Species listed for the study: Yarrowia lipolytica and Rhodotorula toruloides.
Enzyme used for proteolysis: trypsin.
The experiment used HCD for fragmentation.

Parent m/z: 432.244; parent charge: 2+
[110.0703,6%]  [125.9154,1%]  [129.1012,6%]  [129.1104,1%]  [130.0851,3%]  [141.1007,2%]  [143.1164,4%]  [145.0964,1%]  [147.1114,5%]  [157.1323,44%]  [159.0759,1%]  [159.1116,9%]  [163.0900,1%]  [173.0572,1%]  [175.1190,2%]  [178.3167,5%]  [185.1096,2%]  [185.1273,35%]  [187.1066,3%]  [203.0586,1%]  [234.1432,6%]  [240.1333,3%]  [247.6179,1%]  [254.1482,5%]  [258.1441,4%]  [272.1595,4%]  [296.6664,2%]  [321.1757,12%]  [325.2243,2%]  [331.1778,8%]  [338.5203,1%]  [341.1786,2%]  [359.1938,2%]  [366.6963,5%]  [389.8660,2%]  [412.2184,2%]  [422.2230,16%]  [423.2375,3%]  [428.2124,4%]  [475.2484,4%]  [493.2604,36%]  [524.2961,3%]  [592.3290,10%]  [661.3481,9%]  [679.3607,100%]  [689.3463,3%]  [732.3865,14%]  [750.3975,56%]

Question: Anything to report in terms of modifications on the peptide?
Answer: No, there is none to report.

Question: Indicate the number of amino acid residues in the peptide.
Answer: 9 residues in total.

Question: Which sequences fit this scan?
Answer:
1. IASVATSSK: 99%

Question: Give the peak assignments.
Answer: 147.11 [y1], 234.14 [y2], 321.18 [y3], 422.22 [y4], 493.26 [y5], 592.33 [y6], 296.67 [y6²⁺], 679.36 [y7], 750.40 [y8], 185.13 [b2], 272.16 [b3], 129.10 [y1-H2O], 130.09 [y1-NH3], 475.25 [y5-H2O], 661.35 [y7-H2O], 331.18 [y7-H2O²⁺], 732.39 [y8-H2O], 366.70 [y8-H2O²⁺], 254.15 [b3-H2O], 157.13 [a2], 423.24 [p-H2O²⁺], 159.08 [internal-AS], 159.11 [internal-SV-CO], 187.11 [internal-SV], 240.13 [internal-ASV-H2O], 258.14 [internal-ASV], 359.19 [internal-SVAT]

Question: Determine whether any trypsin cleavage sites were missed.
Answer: No site was missed.

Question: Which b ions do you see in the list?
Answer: b2 and b3.